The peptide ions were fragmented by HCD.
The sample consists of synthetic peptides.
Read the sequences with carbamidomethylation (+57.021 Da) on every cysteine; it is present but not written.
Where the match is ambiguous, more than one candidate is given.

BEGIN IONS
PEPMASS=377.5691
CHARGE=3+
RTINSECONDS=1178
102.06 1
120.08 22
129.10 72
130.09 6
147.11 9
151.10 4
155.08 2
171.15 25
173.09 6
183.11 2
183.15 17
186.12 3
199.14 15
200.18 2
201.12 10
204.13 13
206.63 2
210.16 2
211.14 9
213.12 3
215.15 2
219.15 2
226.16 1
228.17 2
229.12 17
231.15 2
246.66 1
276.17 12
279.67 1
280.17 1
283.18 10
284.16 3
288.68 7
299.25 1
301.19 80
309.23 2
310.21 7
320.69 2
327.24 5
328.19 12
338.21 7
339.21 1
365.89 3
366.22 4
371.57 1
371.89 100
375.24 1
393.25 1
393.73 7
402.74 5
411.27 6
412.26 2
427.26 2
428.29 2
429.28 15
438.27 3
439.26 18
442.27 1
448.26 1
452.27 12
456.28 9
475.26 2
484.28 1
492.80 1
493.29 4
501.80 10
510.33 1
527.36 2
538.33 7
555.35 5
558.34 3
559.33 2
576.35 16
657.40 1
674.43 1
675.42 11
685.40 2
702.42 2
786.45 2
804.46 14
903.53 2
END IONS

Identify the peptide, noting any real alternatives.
{"KVVEVFKPGK": "very strong, 99%"}

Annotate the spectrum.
{"y1": 147.11, "y2": 204.13, "y3": 301.19, "y3^2+": 151.10, "y4": 429.28, "y4^2+": 215.15, "y5": 576.35, "y5^2+": 288.68, "y6": 675.42, "y6^2+": 338.21, "y7": 804.46, "y7^2+": 402.74, "y8": 903.53, "y8^2+": 452.27, "y9^2+": 501.80, "b2": 228.17, "b3": 327.24, "b4": 456.28, "b5": 555.35, "b6": 702.42, "b9^2+": 492.80, "y1-18": 129.10, "y1-17": 130.09, "y2-18": 186.12, "y3-18": 283.18, "y4-18": 411.27, "y4-17": 412.26, "y4-17^2+": 206.63, "y5-17^2+": 280.17, "y7-18": 786.45, "y7-18^2+": 393.73, "y9-17^2+": 493.29, "b2-18": 210.16, "b2-17": 211.14, "b3-18": 309.23, "b3-17": 310.21, "b4-18": 438.27, "b4-17": 439.26, "b5-17": 538.33, "b6-17": 685.40, "b9-17^2+": 484.28, "a2": 200.18, "a3": 299.25, "a4": 428.29, "a5": 527.36, "a6": 674.43, "parent-18^3+": 371.57, "parent-17^3+": 371.89, "internal-PG": 155.08, "internal-VV-28": 171.15, "internal-VV": 199.14, "internal-VE-28": 201.12, "internal-KP": 226.16, "internal-VE": 229.12, "internal-FK": 276.17, "internal-VVE": 328.19, "internal-VFK": 375.24, "internal-VVEV": 427.26, "internal-VEVF": 475.26, "imm(E)": 102.06, "imm(F)": 120.08}

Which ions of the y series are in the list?
y1, y2, y3, y4, y5, y6, y7, y8 and y9.

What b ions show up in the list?
b2, b3, b4, b5, b6 and b9.

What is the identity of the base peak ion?
Peak at m/z 371.89, assigned parent-17^3+: the whole peptide after loss of ammonia.

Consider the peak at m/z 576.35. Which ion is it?
Assignment for m/z 576.35: y5, i.e. the last 5 residues (FKPGK), charge 1+.